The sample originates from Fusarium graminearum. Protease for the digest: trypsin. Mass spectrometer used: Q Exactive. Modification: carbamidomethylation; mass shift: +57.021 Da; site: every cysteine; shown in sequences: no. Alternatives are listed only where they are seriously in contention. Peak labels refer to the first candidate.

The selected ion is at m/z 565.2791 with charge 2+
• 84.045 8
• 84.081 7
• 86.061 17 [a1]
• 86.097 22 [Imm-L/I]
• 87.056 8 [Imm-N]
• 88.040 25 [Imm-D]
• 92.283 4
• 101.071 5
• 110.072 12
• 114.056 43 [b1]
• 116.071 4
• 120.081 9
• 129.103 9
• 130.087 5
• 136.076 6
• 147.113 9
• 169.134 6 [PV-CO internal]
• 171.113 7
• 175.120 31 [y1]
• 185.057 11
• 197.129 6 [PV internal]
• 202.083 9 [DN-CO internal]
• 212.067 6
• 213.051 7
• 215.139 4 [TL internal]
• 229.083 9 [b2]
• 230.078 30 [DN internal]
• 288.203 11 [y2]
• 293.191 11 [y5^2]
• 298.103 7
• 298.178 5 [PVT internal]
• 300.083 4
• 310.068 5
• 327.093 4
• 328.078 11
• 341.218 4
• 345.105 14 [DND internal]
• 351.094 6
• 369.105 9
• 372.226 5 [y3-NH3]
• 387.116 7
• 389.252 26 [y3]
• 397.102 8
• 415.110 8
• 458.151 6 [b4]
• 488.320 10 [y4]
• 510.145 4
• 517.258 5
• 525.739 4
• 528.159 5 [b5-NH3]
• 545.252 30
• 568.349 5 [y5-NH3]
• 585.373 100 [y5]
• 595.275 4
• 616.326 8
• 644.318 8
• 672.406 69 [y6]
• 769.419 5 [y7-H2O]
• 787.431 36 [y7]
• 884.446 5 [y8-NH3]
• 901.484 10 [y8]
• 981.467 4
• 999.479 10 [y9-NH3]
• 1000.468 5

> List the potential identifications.
1. (ac)-ADNDSPVTLR, probability 0.99